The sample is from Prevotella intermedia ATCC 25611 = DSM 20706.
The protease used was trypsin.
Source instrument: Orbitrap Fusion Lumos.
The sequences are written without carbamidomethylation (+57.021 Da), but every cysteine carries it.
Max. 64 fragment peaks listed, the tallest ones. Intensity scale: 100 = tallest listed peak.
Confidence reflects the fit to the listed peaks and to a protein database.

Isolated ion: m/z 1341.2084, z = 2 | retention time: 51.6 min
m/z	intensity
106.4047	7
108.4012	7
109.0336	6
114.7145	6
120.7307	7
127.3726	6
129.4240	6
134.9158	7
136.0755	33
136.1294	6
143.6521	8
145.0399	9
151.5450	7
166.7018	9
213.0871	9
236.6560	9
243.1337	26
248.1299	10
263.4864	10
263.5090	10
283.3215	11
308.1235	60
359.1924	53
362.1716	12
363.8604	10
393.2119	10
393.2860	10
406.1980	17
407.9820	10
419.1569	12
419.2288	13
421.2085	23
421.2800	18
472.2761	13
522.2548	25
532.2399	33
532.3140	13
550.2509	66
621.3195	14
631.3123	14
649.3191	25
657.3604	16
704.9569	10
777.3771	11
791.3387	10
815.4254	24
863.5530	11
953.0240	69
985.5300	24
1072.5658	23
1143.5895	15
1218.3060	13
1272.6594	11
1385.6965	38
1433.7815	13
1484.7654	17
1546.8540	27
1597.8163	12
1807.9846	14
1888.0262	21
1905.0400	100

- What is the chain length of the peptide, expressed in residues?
  The peptide is 26 residues long.

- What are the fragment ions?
  1905.0400 y_19, 953.0240 y_19(2+), 550.2509 b_5, 308.1235 b_3, 359.1924 y_3, 1385.6965 y_14, 136.0755 imm Y, 532.2399 b_5-H2O, 243.1337 int. LE, 649.3191 b_6, 522.2548 a_5, 815.4254 y_8, 985.5300 y_10, 1072.5658 y_11, 421.2085 b_4, 1888.0262 y_19-NH3, 421.2800 int. PPLL, 1484.7654 y_15, 406.1980 int. YLE, 657.3604 y_6, 1143.5895 y_12, 621.3195 a_6, 1807.9846 y_18, 631.3123 b_6-H2O, 472.2761 y_4, 777.3771 b_7, 393.2119 a_4, 213.0871 int. PD

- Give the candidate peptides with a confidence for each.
  SGYLEVQPPLLVNQASGLGTGQLPDK
Match confidence: very strong, 99%
Not ruled out: none in contention